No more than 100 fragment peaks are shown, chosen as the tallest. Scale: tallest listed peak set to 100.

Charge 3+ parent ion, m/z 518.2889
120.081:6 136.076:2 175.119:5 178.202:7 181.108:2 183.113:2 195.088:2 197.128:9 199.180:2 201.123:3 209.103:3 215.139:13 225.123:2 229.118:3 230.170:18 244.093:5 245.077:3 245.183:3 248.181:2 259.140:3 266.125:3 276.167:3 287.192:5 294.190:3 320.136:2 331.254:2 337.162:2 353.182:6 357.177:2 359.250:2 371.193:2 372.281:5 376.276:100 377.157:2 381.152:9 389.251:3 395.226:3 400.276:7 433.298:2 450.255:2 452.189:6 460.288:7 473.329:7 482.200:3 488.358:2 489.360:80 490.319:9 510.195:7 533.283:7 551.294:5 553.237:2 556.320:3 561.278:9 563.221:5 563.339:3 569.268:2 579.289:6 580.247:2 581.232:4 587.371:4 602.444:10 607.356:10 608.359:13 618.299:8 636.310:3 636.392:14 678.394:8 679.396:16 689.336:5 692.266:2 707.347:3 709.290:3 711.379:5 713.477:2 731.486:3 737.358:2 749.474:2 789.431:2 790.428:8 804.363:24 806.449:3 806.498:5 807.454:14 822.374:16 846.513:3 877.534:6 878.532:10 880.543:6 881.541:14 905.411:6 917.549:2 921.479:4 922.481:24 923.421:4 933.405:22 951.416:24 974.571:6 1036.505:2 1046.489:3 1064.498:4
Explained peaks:
* 376.276 = y1
* 489.360 = y2
* 804.363 = b8-H2O
* 951.416 = b9
* 933.405 = b9-H2O
* 230.170 = whole tag
* 822.374 = b8
* 215.139 = a2
* 602.444 = y3
* 381.152 = int. HGAD
* 561.278 = b5-H2O
* 618.299 = b6-H2O
* 353.182 = b3-H2O
* 579.289 = b5
* 974.571 = y7
* 689.336 = b7-H2O
* 244.093 = int. GAD
* 551.294 = a5
* 1064.498 = b10
* 923.421 = a9
* 707.347 = b7
* 1046.489 = b10-H2O
* 266.125 = int. AHG
* 636.310 = b6
* 245.077 = int. DE
* 846.513 = y5
* 209.103 = int. AH
* 556.320 = y8++
* 731.486 = y4
* 245.183 = y2++
* 337.162 = int. QAH
* 371.193 = b3
* 1036.505 = a10
* 225.123 = b2-H2O
* 917.549 = y6
* 195.088 = int. HG
* 181.108 = int. AH-CO
* 359.250 = y1-NH3
* 713.477 = y4-H2O
Interpretation: ELQAHGADELLK[TMT6plex]
Reliability: near certain
Mods: a TMT 6/10/11-plex tag on K12 | Molecular formula: C65[13C]4H114N17[15N]O22 | Calculated monoisotopic mass: 1551.8460 Da | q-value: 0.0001 | Organism: Mus musculus | Precursor neutral mass: 1551.845 Da | Stretches of unproven order: E1-Q3

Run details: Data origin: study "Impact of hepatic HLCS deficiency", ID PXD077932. The origin of the sample is Mus musculus. The sample: run type: fraction series; material: liver; genotype: Hlcs floxed; time: 24 h fasted; tmt mix: eGFP-injected control and iCre-injected Hlcs liver knockout; fraction: 10. The proteins had been digested by trypsin. MS instrument: Orbitrap Fusion Lumos | fragmentation: HCD.